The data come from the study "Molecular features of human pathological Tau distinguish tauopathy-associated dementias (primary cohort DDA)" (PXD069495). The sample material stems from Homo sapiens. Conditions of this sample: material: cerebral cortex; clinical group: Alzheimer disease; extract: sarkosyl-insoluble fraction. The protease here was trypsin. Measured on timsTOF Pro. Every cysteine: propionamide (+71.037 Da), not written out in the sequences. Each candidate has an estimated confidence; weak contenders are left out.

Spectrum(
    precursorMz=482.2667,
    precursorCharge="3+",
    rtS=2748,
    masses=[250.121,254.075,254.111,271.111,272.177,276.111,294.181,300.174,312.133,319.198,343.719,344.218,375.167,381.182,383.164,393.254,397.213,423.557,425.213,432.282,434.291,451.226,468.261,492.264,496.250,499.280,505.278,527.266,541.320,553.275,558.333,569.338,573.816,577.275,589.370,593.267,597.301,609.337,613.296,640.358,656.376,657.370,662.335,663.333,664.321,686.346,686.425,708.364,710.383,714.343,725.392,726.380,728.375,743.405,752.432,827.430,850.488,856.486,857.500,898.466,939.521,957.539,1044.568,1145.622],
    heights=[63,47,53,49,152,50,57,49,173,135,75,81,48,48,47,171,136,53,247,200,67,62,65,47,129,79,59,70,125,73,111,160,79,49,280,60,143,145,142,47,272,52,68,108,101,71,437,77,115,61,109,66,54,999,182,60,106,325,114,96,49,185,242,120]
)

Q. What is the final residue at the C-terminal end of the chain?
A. K, lysine.

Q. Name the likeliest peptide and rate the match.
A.
  IWTSTISSHLATK: near certain

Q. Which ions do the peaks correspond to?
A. 319.20: y3, 432.28: y4, 569.34: y5, 656.38: y6, 743.41: y7, 856.49: y8, 957.54: y9, 1044.57: y10, 1145.62: y11, 300.17: b2, 725.39: y7-H2O, 726.38: y7-NH3, 939.52: y9-H2O, 272.18: a2, 312.13: SSH internal, 375.17: WTS internal, 425.21: ISSH internal

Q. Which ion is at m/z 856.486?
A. The ion at m/z 856.486 is y8, corresponding to the last 8 residues (ISSHLATK), charge 1+.

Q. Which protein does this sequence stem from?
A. Dihydropteridine reductase (QDPR, P09417), residues 112 to 124.

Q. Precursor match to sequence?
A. Computed m/z 482.2647, giving +4.2 ppm error.

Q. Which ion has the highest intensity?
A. The peak at m/z 743.405 is the ion y7, which here means the last 7 residues (SSHLATK), charge 1+.